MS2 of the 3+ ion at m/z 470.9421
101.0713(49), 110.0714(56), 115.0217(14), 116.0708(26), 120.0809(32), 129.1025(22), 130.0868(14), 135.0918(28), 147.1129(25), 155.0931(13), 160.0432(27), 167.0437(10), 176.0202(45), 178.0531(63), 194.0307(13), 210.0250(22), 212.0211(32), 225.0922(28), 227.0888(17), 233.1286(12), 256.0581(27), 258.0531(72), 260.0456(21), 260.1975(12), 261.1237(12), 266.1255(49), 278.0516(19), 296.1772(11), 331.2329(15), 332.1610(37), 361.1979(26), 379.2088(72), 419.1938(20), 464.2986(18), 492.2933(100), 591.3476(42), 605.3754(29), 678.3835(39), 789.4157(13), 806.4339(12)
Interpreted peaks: 147.11 (y_1 +K), 260.20 (y_2 +L), 331.23 (y_3 +A), 591.35 (y_5 +PY), 296.18 (y_5++), 678.38 (y_6 +S), 806.43 (y_7 +Q), 266.13 (b_2 +HQ), 379.21 (b_3 +L), 492.29 (b_4 +L), 605.38 (b_5 +L), 129.10 (y_1-H2O), 130.09 (y_1-NH3), 789.42 (y_7-NH3), 361.20 (b_3-H2O), 464.30 (a_4), 233.13 (internal-PY-CO), 261.12 (internal-PY), 332.16 (internal-PYA), 419.19 (internal-SPYA), 101.07 (Q immonium), 110.07 (H immonium)
Peptide call: HQLLLQSPYALK (confidence 0.99)
Modified residues: none | Molecular formula: C66H107N17O17 | Bond coverage: 9 of 11 | Taxon: Leishmania tarentolae

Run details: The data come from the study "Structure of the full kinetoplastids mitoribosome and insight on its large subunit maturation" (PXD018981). Organisms in this study: Leishmania tarentolae and Trypanosoma cruzi cruzi. Protease used: trypsin. The mass spectrometer was Q Exactive.